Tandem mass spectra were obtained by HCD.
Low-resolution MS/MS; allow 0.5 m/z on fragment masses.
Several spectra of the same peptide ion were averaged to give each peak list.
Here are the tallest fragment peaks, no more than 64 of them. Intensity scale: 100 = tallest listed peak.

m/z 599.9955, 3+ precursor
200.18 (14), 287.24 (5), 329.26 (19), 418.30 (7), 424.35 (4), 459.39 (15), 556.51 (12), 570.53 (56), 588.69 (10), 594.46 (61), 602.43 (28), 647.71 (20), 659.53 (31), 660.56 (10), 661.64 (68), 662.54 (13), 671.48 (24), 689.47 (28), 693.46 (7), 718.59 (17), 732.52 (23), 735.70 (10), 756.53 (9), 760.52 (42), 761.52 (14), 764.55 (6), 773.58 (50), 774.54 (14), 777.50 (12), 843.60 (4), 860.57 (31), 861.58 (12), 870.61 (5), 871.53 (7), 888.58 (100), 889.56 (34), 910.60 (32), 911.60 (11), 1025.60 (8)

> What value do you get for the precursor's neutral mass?
1796.965 Da, obtained as 3 × (m/z − 1.00728).

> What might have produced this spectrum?
RFNALSAQHNSLLQAK - secure

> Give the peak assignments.
y4 at 459.39, y6 at 659.53, y7 at 773.58, y8 at 910.60, b3 at 418.30, b5 at 602.43, b6 at 689.47, b7 at 760.52, b8 at 888.58, b9 at 1025.60, b10++ at 570.53, y2-H2O at 200.18, y3-NH3 at 329.26, y7-NH3 at 756.53, b2-NH3 at 287.24, b6-H2O at 671.48, b8-H2O at 870.61, b8-NH3 at 871.53, b12-H2O++ at 661.64, a7 at 732.52, parent-H2O+++ at 594.46, y6 isotope at 660.56, b7 isotope at 761.52, y7 isotope at 774.54, b8 isotope at 889.56, y8 isotope at 911.60

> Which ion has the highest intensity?
The signal at m/z 888.58 corresponds to b8, namely the first 8 residues (RFNALSAQ), charge 1+.

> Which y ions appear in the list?
y4, y6, y7 and y8.